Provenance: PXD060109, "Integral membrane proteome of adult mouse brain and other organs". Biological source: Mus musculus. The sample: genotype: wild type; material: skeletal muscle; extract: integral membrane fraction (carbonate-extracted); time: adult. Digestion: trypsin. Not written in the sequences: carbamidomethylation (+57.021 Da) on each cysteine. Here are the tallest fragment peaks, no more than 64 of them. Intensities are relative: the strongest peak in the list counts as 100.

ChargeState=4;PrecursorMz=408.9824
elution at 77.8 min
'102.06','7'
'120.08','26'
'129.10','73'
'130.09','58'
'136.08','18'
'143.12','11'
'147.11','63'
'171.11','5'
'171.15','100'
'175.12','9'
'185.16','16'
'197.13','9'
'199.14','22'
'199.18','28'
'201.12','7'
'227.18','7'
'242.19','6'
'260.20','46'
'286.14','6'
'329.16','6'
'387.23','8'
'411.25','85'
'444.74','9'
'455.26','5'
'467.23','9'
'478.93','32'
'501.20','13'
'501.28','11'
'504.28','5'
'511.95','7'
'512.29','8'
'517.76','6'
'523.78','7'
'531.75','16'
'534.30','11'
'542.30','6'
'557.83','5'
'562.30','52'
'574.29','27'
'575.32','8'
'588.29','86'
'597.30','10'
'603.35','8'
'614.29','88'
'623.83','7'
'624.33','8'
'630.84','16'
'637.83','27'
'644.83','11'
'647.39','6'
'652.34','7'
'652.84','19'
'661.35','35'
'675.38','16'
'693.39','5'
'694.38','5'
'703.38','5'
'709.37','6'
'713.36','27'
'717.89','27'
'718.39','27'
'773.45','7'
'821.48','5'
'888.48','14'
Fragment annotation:
imm. E: 102.06
y_1-H2O: 129.10
y_1-NH3: 130.09
imm. Y: 136.08
int(LG-CO): 143.12
y_1: 147.11
int(LG): 171.11
a_2: 171.15
b_2: 199.14
y_2-H2O: 242.19
y_2: 260.20
int(LGD): 286.14
int(GDR): 329.16
y_6^2: 411.25
y_12^3: 478.93
y_13^3: 511.95
y_13^3 isotope: 512.29
int(YRLE): 562.30
y_9^2: 575.32
y_10-H2O^2: 623.83
y_10-H2O^2 isotope: 624.33
y_11-H2O^2: 652.34
y_11-NH3^2: 652.84
y_11^2: 661.35
y_12-NH3^2: 709.37
y_12^2: 717.89
y_12^2 isotope: 718.39
y_6: 821.48
Best candidate: VVLGDRGDYRLEIK
Match confidence: secure
Modifications: none | Matched intensity: 57% | Cleavages seen: 7 of 13 | Protein: Myosin-binding protein C, fast-type (Mybpc2, Q5XKE0) | Position in protein: 122-135 | Species: Mus musculus | Neutral mass: 1631.900 Da | Order not fixed by the main ion series: G4-D5, R6-D8, Y9-E12
Probable second peptide in the scan: ILIDGIVKNDK [z=3] - b_2 227.18, y_4 504.28, y_5 603.35, y_7 773.45, y_8 888.48